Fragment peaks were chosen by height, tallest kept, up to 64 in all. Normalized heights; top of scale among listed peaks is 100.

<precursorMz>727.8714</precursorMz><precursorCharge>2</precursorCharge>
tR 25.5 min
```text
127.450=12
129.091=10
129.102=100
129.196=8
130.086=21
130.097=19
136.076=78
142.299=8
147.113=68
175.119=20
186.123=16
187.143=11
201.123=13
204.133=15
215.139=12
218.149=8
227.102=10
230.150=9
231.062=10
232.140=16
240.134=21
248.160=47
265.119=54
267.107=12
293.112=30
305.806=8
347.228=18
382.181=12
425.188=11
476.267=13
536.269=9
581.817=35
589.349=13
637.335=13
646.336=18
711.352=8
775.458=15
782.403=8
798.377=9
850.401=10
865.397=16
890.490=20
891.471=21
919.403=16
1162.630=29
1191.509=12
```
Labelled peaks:
  147.113 y1 +K
  248.160 y2 +T
  347.228 y3 +V
  476.267 y4 +E
  589.349 y5 +L
  775.458 y7 +SV
  890.490 y8 +D
  1162.630 y11 +SGK
  581.817 y11 2+
  646.336 y12 2+ +E
  293.112 b2 +YE
  129.102 y1-H2O
  130.086 y1-NH3
  230.150 y2-H2O
  637.335 y12-H2O 2+
  425.188 b8-NH3 2+
  265.119 a2
  186.123 int(GK)
  201.123 int(VT)
  136.076 Y immonium
First choice: YESGKDSVLEVTK
Posterior probability: 99%
Modifications: none
Chemical formula: C63H103N15O24
Backbone bonds with an ion: 9 of 12
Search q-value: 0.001
Neutral mass: 1453.728 Da
Order not fixed by the main ion series: S3-K5, S7-V8

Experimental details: The sample was sourced from Arabidopsis thaliana. Protein digestion was performed with trypsin. The fragmentation method was HCD, and the measurements were made on Orbitrap Exploris 480.